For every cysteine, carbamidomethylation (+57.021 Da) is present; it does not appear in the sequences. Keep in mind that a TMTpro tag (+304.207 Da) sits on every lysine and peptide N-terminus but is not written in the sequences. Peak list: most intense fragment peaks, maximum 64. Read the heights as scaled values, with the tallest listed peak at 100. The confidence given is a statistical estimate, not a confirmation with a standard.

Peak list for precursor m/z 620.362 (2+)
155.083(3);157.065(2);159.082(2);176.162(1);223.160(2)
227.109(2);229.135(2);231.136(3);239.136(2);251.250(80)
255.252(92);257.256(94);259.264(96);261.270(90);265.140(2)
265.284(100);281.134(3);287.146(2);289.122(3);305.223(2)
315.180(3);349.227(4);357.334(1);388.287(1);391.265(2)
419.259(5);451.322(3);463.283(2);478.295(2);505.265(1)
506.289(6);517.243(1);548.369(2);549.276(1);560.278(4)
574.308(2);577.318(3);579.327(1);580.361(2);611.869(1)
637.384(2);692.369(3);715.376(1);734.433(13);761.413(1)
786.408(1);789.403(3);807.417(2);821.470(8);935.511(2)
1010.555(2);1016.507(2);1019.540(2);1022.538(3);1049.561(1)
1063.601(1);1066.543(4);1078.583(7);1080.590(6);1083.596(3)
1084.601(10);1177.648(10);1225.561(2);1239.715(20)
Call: GGSGPEK
Estimated confidence: 45%
Next best: GGGSPEK - 30%
Precursor neutral mass: 1238.709 Da
What each peak is for the first candidate: y1 = 451.32; y2 = 580.36; y4 = 734.43; y5 = 821.47; b2 = 419.26; b3 = 506.29; b6 = 789.40; a2 = 391.27; a3 = 478.30; a6 = 761.41; precursor = 1239.72

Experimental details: The sample under study is from Cricetulus griseus. Experimental condition: run type: fraction series; strain: CHO-K1 GS; material: cells; extract: tryptic peptides, high pH reversed-phase fraction; fraction: fraction 2. The peptides result from digestion with trypsin. Spectra were acquired on timsTOF Pro.